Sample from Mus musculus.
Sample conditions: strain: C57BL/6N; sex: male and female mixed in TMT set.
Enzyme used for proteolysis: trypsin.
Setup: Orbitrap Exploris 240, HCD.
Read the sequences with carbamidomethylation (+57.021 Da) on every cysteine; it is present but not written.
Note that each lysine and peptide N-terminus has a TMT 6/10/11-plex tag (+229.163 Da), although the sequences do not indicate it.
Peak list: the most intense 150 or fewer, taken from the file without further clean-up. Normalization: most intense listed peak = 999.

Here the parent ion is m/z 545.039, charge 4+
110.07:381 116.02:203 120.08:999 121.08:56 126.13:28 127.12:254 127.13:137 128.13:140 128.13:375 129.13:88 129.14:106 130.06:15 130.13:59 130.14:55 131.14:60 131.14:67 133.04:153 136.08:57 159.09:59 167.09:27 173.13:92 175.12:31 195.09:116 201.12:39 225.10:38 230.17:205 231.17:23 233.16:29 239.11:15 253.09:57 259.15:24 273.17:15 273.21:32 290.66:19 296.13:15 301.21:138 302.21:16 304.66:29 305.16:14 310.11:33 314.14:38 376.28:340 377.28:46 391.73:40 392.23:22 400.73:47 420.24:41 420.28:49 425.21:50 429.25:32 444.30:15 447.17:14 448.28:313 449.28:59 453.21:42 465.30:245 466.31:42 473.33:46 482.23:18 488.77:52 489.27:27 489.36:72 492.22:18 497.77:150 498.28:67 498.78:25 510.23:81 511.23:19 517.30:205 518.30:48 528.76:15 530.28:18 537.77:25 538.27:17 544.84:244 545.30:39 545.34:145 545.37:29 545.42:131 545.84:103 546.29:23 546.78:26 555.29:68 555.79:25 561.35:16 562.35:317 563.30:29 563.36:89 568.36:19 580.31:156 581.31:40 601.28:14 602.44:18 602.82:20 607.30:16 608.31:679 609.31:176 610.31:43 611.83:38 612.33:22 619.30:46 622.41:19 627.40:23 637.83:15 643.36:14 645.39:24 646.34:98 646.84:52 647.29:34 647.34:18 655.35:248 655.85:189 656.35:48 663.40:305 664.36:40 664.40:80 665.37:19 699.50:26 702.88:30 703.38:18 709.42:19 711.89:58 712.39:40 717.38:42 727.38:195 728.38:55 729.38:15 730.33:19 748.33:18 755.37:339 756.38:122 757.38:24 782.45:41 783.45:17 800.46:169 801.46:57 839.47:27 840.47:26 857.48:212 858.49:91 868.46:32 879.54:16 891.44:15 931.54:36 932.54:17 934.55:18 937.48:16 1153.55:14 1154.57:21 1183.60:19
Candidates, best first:
  AFCFISLDHGHTWK - 0.99
Modified residues: only the fixed ones | Bond coverage: 13 of 13 | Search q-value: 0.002 | Protein match: Sialidase-2 (Neu2, Q9JMH3) | Organism: Mus musculus | Observed mass: 2176.127 Da | Peptide ends: one end was not made by the enzyme
Fragment annotation:
376.28,y1
562.35,y2
663.40,y3
800.46,y4
400.73,y4 2+
857.48,y5
429.25,y5 2+
497.77,y6 2+
555.29,y7 2+
611.83,y8 2+
655.35,y9 2+
711.89,y10 2+
301.21,b1
448.28,b2
608.31,b3
755.37,b4
868.46,b5
1183.60,b8
273.17,y2-NH3 2+
645.39,y3-H2O
782.45,y4-H2O
391.73,y4-H2O 2+
839.47,y5-H2O
420.24,y5-H2O 2+
488.77,y6-H2O 2+
602.82,y8-H2O 2+
646.34,y9-H2O 2+
702.88,y10-H2O 2+
937.48,b6-H2O
273.21,a1
420.28,a2
580.31,a3
727.38,a4
167.09,int(HG-CO)
173.13,int(IS-CO)
195.09,int(HG)
201.12,int(IS)
225.10,int(DH-CO)
239.11,int(HT)
253.09,int(DH)
296.13,int(GHT)
310.11,int(DHG)
447.17,int(DHGH)
453.21,int(SLDH)
110.07,immonium H
120.08,immonium F
133.04,immonium C(cam)
159.09,immonium W
230.17,tag ion
126.13,reporter
127.12,reporter
127.13,reporter
128.13,reporter
128.13,reporter
129.13,reporter
129.14,reporter
130.13,reporter
130.14,reporter
131.14,reporter
131.14,reporter
121.08,immonium F iso1
231.17,tag ion iso1
302.21,b1 iso1
377.28,y1 iso1
392.23,y4-H2O 2+ iso1
449.28,b2 iso1
489.27,y6-H2O 2+ iso1
498.28,y6 2+ iso1
498.78,y6 2+ iso2
555.79,y7 2+ iso1
563.36,y2 iso1
581.31,a3 iso1
609.31,b3 iso1
610.31,b3 iso2
612.33,y8 2+ iso1
646.84,y9-H2O 2+ iso1
647.34,y9-H2O 2+ iso2
655.85,y9 2+ iso1
656.35,y9 2+ iso2
664.40,y3 iso1
703.38,y10-H2O 2+ iso1
712.39,y10 2+ iso1
728.38,a4 iso1
729.38,a4 iso2
756.38,b4 iso1
757.38,b4 iso2
783.45,y4-H2O iso1
801.46,y4 iso1
840.47,y5-H2O iso1
858.49,y5 iso1